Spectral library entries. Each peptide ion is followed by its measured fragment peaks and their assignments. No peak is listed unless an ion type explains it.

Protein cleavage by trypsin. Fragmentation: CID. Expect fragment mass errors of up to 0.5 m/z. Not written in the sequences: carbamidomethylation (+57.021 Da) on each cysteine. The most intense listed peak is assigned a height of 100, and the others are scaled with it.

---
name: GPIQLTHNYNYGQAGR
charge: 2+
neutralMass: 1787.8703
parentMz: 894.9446
mass_to_charge: [747.25, 761.17, 765.17, 861.09, 928.16, 929.13, 1042.11, 1179.13, 1280.17, 1281.17]
y: [46, 35, 61, 57, 63, 35, 70, 75, 100, 68]
ion: ["b(7)", "y(13)(2+)", "y(7)", "b(8)", "y(8)", "y(8) 13C", "y(9)", "y(10)", "y(11)", "y(11) 13C"]
Conf.: 0.99

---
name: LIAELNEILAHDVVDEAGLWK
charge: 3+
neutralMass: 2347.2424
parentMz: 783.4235
mass_to_charge: [227.14, 503.05, 666.88, 702.30, 716.12, 726.98, 818.15, 847.84, 904.91, 917.21, 918.21, 961.27, 1009.41, 1025.89, 1061.46]
y: [3, 4, 3, 8, 7, 8, 5, 5, 18, 10, 5, 9, 4, 8, 100]
ion: ["b(2)", "y(4)", "b(12)(2+)", "y(19)-17(3+) or y(19)-18(3+)", "b(13)(2+)", "y(13)(2+)", "y(7)", "y(15)(2+)", "y(16)(2+)", "y(8)", "y(8) 13C", "y(17)(2+)", "b(9)", "y(18)(2+)", "y(19)(2+)"]
Conf.: 0.99

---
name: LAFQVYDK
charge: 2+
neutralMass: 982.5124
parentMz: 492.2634
mass_to_charge: [157.05, 185.05, 262.04, 400.17, 425.09, 435.67, 460.10, 483.19, 524.06, 559.11, 652.07, 799.13, 800.14, 870.08]
y: [9, 25, 12, 49, 13, 11, 11, 100, 15, 24, 22, 82, 36, 11]
ion: ["a(2)", "b(2)", "y(2)", "y(6)(2+)", "y(3)", "y(7)(2+)", "b(4)", "parent-18(2+)", "y(4)", "b(5)", "y(5)", "y(6)", "y(6) 13C", "y(7)"]
Conf.: 0.99